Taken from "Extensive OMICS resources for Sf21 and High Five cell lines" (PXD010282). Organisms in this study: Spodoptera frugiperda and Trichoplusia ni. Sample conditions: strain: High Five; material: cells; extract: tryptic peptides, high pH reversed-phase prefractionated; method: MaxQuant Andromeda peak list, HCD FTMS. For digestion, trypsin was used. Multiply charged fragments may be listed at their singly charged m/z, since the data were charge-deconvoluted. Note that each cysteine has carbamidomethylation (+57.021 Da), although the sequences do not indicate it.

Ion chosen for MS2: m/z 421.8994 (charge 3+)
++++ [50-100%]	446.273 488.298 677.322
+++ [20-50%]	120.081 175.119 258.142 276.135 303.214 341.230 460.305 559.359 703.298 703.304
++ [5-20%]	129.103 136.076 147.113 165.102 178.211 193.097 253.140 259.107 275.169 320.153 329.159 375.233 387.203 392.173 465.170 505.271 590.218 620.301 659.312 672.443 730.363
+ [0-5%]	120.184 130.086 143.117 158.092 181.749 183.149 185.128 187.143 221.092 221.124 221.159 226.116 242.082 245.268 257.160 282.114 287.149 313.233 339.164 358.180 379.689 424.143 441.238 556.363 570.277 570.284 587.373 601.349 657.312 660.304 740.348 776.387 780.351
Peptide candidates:
  RIAFVGDSDKR - secure, 99%
Chemical formula: C54H90N18O17 | Monoisotopic mass: 1262.6731 Da | Precursor error: +2.6 ppm | Matched intensity: 43% | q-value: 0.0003 | Neutral mass: 1262.676 Da | Order not fixed by the main ion series: R1-A3, S8-D9
Peak assignments: 175.119 -> y1, 303.214 -> y2, 505.271 -> y4, 253.140 -> y4²⁺, 620.301 -> y5, 677.322 -> y6, 339.164 -> y6²⁺, 776.387 -> y7, 341.230 -> b3, 488.298 -> b4, 158.092 -> y1-NH3, 659.312 -> y6-H2O, 313.233 -> a3, 460.305 -> a4, 185.128 -> internal IA, 120.081 -> F immonium